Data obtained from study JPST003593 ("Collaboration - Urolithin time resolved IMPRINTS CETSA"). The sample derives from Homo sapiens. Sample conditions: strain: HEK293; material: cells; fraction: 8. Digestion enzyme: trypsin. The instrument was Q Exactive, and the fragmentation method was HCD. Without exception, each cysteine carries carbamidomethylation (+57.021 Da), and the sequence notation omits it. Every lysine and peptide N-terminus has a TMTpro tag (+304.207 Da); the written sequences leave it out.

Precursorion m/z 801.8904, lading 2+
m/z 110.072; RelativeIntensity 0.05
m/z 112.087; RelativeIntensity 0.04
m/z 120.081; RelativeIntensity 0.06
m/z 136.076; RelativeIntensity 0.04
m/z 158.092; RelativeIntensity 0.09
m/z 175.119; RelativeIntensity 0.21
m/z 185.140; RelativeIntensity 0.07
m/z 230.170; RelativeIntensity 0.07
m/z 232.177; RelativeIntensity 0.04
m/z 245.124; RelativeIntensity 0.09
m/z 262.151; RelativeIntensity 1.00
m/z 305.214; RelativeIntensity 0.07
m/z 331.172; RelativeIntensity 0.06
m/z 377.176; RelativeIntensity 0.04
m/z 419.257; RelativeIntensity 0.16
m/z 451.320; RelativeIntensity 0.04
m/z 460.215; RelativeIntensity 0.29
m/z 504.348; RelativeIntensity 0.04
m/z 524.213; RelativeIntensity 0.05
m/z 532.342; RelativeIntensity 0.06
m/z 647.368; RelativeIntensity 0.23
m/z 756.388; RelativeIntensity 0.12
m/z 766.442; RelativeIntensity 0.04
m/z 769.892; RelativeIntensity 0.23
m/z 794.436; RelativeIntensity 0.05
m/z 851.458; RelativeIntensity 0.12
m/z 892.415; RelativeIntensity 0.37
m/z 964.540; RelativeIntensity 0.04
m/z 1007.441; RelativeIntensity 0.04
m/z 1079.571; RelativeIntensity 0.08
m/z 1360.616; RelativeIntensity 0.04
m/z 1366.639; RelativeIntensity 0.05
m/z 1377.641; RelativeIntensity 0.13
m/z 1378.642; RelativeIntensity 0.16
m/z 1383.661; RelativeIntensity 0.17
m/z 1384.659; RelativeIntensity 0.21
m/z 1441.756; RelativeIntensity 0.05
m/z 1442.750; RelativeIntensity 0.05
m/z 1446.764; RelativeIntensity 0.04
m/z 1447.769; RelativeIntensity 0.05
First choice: NLDFGIDM(+15.99)DSR
Conf.: 99%
Backbone bonds with an ion: 10 of 10
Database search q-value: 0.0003
Source protein: ATP-binding cassette sub-family F member 1 (ABCF1, Q8NE71)
Observed mass: 1601.766 Da
Explained peaks: 112.09: immonium R-NH3, 120.08: immonium F, 158.09: y1-NH3, 175.12: y1, 245.12: y2-NH3, 262.15: y2, 305.21: whole tag, 377.18: y3, 419.26: b1, 460.22: y4-CH4SO, 504.35: a2, 524.21: y4, 532.34: b2, 647.37: b3, 766.44: a4, 769.89: p-CH4SO 2+, 794.44: b4, 851.46: b5, 892.42: y8-CH4SO, 964.54: b6, 1007.44: y9-CH4SO, 1079.57: b7